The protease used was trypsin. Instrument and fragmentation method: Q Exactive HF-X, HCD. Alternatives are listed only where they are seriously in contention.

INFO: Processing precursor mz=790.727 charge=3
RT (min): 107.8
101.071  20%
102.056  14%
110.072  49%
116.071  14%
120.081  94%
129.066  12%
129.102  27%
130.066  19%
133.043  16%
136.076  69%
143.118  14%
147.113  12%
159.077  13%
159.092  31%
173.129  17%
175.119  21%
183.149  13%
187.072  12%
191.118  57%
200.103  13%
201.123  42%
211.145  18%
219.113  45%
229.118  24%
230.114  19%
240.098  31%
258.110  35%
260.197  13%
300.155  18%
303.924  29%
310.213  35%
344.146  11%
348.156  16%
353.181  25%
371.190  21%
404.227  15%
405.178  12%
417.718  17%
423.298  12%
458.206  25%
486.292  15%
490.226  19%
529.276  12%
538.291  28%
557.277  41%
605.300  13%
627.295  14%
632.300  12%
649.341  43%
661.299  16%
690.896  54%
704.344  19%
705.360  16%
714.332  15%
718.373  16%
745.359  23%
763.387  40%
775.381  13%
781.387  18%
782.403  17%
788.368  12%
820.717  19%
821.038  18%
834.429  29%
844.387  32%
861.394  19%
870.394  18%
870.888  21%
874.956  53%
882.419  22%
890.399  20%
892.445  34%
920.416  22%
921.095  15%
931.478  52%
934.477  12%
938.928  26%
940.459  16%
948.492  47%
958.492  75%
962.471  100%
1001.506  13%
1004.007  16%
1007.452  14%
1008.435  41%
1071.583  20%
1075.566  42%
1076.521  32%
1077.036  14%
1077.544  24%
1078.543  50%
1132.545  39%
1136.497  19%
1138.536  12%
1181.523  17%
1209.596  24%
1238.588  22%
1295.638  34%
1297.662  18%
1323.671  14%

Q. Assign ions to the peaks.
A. 490.23: y4, 627.30: y5 +H, 714.33: y6 +S, 861.39: y7 +F, 1132.55: y10 +GIT, 763.39: b6, 834.43: b7 +A, 417.72: b7 2+, 962.47: b8 +Q, 1075.57: b9 +L, 538.29: b9 2+, 1295.64: b11 +YG, 102.06: y1-H2O, 120.08: b2-NH3 2+, 529.28: b9-H2O 2+, 101.07: imm(Q), 110.07: imm(H), 136.08: imm(Y), 159.09: imm(W)

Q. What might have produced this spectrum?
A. {"RVFSSWAQLYGITFSHPSWT": "confident"}
Likely co-fragmented peptide: SPC(+57.02)IVFADADLDIAVEFAHHGVFYHQGQC(+57.02)C(+57.02)VAASR [z=5] - 175.12: y1, 404.23: y4, 458.21: b4, 557.28: b5, 704.34: b6, 775.38: b7, 1008.44: y9, 1136.50: y10